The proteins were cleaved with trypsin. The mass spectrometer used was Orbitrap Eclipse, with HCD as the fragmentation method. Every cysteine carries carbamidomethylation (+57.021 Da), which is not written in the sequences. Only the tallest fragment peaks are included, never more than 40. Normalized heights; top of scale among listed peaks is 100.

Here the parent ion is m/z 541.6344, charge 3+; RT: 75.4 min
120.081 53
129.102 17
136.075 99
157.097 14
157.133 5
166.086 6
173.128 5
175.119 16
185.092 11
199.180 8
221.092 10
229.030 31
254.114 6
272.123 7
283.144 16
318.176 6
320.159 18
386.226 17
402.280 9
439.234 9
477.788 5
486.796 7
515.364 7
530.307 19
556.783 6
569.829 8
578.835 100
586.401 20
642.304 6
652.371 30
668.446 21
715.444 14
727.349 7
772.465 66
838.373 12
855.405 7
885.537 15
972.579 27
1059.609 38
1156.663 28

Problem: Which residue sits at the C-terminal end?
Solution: R, arginine.

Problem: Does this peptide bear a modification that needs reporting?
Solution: Modifications to report: none.

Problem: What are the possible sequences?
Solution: VGYFPSSLGEAIVKR - 99%

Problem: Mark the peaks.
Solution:
y1 175.119
y3 402.280
y4 515.364
y5 586.401
y6 715.444
y7 772.465
y9 972.579
y9++ 486.796
y10 1059.609
y10++ 530.307
y11 1156.663
y11++ 578.835
y12++ 652.371
b2 157.097
b3 320.159
y9-H2O++ 477.788
y11-H2O++ 569.829
a2 129.102
internal PS 185.092
internal GY 221.092
internal PSS-H2O 254.114
internal PSS 272.123
Imm-F 120.081
Imm-Y 136.075